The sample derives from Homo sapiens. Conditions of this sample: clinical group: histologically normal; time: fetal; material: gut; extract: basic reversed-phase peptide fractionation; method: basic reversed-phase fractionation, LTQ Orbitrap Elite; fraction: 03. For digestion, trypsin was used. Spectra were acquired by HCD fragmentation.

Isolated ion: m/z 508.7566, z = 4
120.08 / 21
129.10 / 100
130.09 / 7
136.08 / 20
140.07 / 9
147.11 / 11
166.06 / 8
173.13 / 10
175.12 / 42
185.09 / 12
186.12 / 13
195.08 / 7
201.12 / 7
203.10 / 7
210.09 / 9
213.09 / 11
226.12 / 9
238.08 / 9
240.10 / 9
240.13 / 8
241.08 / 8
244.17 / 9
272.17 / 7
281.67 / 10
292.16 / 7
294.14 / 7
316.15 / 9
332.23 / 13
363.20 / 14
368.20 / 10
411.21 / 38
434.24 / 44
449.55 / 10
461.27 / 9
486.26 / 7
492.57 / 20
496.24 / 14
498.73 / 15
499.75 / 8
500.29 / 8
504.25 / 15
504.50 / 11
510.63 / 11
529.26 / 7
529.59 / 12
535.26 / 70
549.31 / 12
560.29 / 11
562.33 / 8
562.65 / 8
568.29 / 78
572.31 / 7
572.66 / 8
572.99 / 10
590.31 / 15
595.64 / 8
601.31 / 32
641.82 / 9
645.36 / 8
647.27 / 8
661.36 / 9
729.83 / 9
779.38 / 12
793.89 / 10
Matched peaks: y1 = 175.12; a2 = 203.10; b2-H2O = 213.09; y5-NH3 2+ = 294.14; y9 3+ = 368.20; y10 3+ = 411.21; y11 3+ = 449.55; y12 3+ = 492.57; prec-H2O 4+ = 504.25; prec-NH3 4+ = 504.50; y13 3+ = 535.26; y14 3+ = 568.29; y15 3+ = 601.31; b11-NH3 2+ = 641.82; y12-NH3 2+ = 729.83; y13-NH3 2+ = 793.89
Likeliest peptide: ETVVKEDEGRRESINDR (confidence 98%)
PTMs: none; Share of listed intensity explained: 39%; Measured neutral mass: 2030.997 Da